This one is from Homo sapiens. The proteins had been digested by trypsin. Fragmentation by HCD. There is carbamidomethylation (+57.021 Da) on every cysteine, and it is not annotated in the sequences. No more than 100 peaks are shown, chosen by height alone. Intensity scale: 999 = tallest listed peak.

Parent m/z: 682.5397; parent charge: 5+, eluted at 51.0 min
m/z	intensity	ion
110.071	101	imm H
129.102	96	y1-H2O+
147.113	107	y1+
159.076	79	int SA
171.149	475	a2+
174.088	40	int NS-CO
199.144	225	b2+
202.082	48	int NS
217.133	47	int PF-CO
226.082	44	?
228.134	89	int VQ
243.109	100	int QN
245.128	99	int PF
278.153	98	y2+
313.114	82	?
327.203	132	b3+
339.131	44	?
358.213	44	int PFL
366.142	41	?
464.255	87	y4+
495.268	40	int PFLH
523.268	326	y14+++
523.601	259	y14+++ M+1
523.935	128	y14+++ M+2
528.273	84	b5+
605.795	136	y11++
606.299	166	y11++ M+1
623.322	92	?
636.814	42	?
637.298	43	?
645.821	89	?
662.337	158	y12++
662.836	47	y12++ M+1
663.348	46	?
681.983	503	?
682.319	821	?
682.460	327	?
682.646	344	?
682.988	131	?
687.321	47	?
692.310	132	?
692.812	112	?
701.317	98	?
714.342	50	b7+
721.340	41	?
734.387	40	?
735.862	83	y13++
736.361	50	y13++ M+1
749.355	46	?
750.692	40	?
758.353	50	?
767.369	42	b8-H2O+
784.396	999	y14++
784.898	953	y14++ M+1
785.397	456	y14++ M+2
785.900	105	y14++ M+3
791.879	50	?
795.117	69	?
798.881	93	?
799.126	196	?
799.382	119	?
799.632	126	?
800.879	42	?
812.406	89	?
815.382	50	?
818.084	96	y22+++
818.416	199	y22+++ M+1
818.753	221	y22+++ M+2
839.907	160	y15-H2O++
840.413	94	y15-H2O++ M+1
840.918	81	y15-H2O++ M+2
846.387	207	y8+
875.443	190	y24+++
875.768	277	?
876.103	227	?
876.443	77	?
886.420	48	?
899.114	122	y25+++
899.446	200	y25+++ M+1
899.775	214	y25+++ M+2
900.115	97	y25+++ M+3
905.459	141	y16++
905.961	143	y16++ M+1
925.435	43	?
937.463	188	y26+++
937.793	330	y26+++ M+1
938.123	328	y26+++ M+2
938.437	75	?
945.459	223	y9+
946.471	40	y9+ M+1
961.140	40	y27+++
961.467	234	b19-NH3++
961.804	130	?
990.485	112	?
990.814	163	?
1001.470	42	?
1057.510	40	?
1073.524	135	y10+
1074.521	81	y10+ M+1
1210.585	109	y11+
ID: VVQNSADAGDMRAGVQLEPFLHQVGGHMSVMK - 0.99
Modified residues: none | Measured neutral mass: 3407.662 Da | Order taken from the database: N4-S5, G9-D10, M11-Q16, L17-E18, G25-M28, S29-V30